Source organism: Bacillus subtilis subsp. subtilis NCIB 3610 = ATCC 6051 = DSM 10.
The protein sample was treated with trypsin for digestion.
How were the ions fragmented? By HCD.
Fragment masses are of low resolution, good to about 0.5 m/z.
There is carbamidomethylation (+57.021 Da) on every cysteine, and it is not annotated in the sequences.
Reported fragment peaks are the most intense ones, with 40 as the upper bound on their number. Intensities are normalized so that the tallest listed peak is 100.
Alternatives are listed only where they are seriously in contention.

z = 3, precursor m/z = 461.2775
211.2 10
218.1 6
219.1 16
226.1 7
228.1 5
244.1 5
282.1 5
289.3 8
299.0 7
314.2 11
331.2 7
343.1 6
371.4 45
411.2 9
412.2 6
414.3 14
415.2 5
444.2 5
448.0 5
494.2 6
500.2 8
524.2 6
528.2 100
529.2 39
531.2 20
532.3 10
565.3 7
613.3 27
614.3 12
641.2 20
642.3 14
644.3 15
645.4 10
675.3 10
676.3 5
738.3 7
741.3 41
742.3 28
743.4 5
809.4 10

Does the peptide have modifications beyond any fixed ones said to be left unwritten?
Negative.

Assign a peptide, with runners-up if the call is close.
1. RVSANLPLAELAK 0.99

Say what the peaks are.
  218.1 y2
  331.2 y3
  531.2 y5
  644.3 y6
  741.3 y7
  371.4 y7++
  613.3 y12++
  343.1 b3
  414.3 b4
  528.2 b5
  641.2 b6
  738.3 b7
  228.1 a2
  500.2 a5
  415.2 b4 13C
  529.2 b5 13C

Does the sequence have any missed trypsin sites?
Missed cleavages: 1; C-terminal to R1.

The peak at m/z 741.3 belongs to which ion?
m/z 741.3 is due to y7, that is, the last 7 residues (PLAELAK), charge 1+.

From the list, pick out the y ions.
y2, y3, y5, y6, y7 and y12.

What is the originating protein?
Uncharacterized oxidoreductase YfjR (yfjR, O34969), residues 250 to 262.